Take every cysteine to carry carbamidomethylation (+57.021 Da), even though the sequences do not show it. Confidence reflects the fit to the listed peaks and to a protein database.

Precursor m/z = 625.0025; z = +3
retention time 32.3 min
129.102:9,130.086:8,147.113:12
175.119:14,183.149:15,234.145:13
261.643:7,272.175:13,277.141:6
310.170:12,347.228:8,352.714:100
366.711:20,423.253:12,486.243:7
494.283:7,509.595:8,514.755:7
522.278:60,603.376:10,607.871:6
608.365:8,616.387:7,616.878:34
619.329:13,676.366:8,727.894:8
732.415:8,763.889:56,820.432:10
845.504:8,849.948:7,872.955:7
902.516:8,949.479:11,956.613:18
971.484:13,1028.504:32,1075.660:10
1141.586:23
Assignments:
147.11  y1
234.15  y2
347.23  y3
971.48  y8
486.24  y8^2
1028.50  y9
514.76  y9^2
1141.59  y10
676.37  y12^2
522.28  b4
261.64  b4^2
619.33  b5
310.17  b5^2
732.42  b6
366.71  b6^2
845.50  b7
423.25  b7^2
902.52  b8
763.89  b13^2
820.43  b14^2
129.10  y1-H2O
130.09  y1-NH3
494.28  a4
What it could be:
1. VREHPILGPYVQDLSK and a sodium ion in place of a proton (+21.982 Da), position not fixed by the fragments	90%
Protein match: Kinesin-like protein KIF1C (KIF1C, O43896)
Organism: Homo sapiens
Observed mass: 1871.986 Da

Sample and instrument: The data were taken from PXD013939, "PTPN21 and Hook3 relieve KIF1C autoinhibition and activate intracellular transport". organism=Homo sapiens. Conditions of this sample: material: purified recombinant KIF1C-GFP; treatment: none (KIF1C alone); salt: 500 mM NaCl. The digest was prepared with trypsin. The instrument in this experiment was Orbitrap Fusion.